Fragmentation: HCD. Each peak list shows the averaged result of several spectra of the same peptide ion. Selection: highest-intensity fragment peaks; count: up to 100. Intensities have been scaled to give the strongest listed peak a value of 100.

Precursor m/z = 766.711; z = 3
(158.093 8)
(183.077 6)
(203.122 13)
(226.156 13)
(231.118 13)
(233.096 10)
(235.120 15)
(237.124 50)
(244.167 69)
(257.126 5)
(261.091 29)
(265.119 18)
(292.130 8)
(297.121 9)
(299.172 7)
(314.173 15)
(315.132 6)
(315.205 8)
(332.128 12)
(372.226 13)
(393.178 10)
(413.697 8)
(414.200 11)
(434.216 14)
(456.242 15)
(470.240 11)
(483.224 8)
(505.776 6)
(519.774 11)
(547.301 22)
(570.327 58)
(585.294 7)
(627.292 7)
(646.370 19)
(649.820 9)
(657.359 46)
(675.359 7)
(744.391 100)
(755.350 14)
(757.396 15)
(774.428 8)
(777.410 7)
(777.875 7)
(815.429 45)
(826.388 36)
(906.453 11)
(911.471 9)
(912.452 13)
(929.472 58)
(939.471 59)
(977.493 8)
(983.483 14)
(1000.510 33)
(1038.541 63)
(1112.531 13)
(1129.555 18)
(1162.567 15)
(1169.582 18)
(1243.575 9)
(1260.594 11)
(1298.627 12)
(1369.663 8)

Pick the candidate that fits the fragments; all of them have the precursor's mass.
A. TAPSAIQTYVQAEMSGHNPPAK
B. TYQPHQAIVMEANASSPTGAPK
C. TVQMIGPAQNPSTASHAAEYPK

B, sequence TYQPHQAIVMEANASSPTGAPK. Number of matched b and y ions: 1 for A, 27 for B and 2 for C.

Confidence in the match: very high, 99%
Annotation:
244.167  y2
315.205  y3
372.226  y4
570.327  y6
657.359  y7
744.391  y8
815.429  y9
929.472  y10
1000.510  y11
1129.555  y12
1260.594  y13
265.119  b2
393.178  b3
627.292  b5
755.350  b6
826.388  b7
413.697  b7^2+
939.471  b8
470.240  b8^2+
1038.541  b9
519.774  b9^2+
1169.582  b10
585.294  b10^2+
1298.627  b11
649.820  b11^2+
1369.663  b12
777.875  b14^2+
226.156  y2-H2O
456.242  y5-NH3
912.452  y10-NH3
983.483  y11-NH3
1112.531  y12-NH3
1243.575  y13-NH3
237.124  a2
911.471  a8
203.122  internal VM-CO
231.118  internal VM
233.096  internal ME-CO
235.120  internal PH
257.126  internal ANA
261.091  internal ME
292.130  internal YQ
297.121  internal EAN-H2O
315.132  internal EAN
332.128  internal MEA
434.216  internal PHQA
547.301  internal PHQAI
646.370  internal PHQAIV